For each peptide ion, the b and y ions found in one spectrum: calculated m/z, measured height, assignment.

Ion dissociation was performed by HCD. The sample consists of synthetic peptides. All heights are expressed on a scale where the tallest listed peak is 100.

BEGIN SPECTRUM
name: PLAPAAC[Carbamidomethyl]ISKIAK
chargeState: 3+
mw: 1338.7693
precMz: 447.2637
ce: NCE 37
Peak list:
147.1128   40 y1
211.1441   100 b2
218.1499   52 y2
273.6841   2 y5^2
282.1812   73 b3
330.2262   5 y6^2
331.2340   32 y3
379.2340   25 b4
410.2415   10 y7^2
445.7600   8 y8^2
450.2711   53 b5
459.3289   16 y4
481.2786   8 y9^2
521.3082   25 b6
529.8050   37 y10^2
546.3610   56 y5
565.3235   3 y11^2
659.4450   25 y6
681.3389   5 b7
819.4757   21 y7
890.5128   28 y8
961.5499   22 y9
1058.6027   4 y10
END SPECTRUM

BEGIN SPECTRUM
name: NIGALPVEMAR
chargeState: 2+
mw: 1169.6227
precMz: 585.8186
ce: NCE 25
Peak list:
228.1343   36 b2
285.1557   11 b3
351.6838   5 y6^2
356.1928   27 b4
377.1966   1 y3
408.2258   1 y7^2
469.2769   11 b5
506.2391   1 y4
528.7972   2 y10^2
702.3604   77 y6
815.4444   19 y7
886.4815   9 y8
943.5030   100 y9
END SPECTRUM

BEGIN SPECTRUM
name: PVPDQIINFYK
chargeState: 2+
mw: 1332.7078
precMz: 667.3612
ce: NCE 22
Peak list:
197.1284   34 b2
569.3006   100 y9^2
571.2875   2 y4
618.8348   3 y10^2
684.3715   3 y5
797.4556   2 y6
925.5142   2 y7
1040.5411   2 y8
1137.5939   53 y9
END SPECTRUM